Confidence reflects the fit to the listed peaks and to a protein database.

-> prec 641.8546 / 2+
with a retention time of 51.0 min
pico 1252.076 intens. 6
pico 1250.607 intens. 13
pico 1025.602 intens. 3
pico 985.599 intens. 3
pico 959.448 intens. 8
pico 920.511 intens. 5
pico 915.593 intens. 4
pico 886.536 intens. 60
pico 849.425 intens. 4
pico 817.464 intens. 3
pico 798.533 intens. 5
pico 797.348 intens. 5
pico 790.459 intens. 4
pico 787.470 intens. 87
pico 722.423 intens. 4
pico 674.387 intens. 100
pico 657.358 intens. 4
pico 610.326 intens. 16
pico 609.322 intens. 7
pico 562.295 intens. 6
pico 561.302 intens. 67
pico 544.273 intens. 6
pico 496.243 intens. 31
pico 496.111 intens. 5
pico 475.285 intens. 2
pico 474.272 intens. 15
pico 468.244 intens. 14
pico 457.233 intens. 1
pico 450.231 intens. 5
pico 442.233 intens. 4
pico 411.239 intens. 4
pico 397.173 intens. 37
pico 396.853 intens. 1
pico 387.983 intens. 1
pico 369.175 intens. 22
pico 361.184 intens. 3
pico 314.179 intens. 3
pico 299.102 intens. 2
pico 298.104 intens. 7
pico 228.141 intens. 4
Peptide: [Gln->pyro-Glu]-QADVVILSIGER, 99%
PTMs: cyclisation to pyroglutamate on the N-terminus; Formula: C56H95N15O19; Theoretical neutral mass: 1281.6929 Da; Precursor mass error: +1.4 ppm; Explained intensity: 80%; Backbone bonds with an ion: 7 of 11; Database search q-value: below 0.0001; Precursor neutral mass: 1281.695 Da
Fragment assignments: 298.104 = b3+, 361.184 = y3+, 369.175 = a4+, 397.173 = b4+, 468.244 = a5+, 474.272 = y4+, 496.243 = b5+, 544.273 = y5-NH3+, 561.302 = y5+, 609.322 = b6+, 657.358 = y6-NH3+, 674.387 = y6+, 787.470 = y7+, 886.536 = y8+, 985.599 = y9+

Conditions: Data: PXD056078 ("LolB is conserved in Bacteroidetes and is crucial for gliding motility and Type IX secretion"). This sample is of Flavobacterium johnsoniae origin. The enzyme used for digestion was trypsin. Instrument = timsTOF Pro.